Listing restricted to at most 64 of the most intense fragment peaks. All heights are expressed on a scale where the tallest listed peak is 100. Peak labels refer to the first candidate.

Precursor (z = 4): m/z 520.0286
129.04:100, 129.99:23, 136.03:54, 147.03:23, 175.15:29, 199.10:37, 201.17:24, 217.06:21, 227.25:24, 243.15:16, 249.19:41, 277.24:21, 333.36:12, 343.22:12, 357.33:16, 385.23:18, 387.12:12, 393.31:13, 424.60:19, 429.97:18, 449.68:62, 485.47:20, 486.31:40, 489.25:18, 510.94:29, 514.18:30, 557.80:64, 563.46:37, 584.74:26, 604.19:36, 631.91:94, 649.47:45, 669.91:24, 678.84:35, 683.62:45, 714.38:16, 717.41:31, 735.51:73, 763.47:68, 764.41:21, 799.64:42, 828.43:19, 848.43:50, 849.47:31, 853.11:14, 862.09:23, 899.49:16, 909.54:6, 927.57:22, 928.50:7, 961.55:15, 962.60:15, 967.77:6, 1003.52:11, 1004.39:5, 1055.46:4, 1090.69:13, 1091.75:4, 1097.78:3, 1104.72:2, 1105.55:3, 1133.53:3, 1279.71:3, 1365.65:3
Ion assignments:
y1 +K 147.03
y2 +W 333.36
y3 +R 489.25
y4 +D 604.19
y5 +L 717.41
y6 +M 848.43
y7 +I 961.55
y8 +E 1090.69
y11 +SST 1365.65
y11^2 683.62
y14^2 +DIE 862.09
b2 +IL 227.25
b7 799.64
y1-H2O 129.04
y14-H2O^2 853.11
b9-H2O^2 485.47
a2 199.10
y6 isotope 849.47
y8 isotope 1091.75
Top hit: ILKDIESSTEIMLDRWK
Posterior probability: 0.99
Chemical formula: C92H153N23O29S | Precursor error: -3.5 ppm | Matched intensity: 32% | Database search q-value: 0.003 | Source protein: Diacylglycerol kinase beta (Dgkb, Q6NS52) | Protein positions: 545-561 | Residues whose order the peaks leave open: D4-E6, S8-T9

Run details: The sample comes from Mus musculus. Conditions of this sample: strain: Swiss; material: brain synaptic membrane fraction; time: postnatal day 15. Proteins were digested with trypsin. The mass spectrometer used was Orbitrap Fusion, with HCD as the fragmentation method. Fragment masses are of low resolution, good to about 0.5 m/z.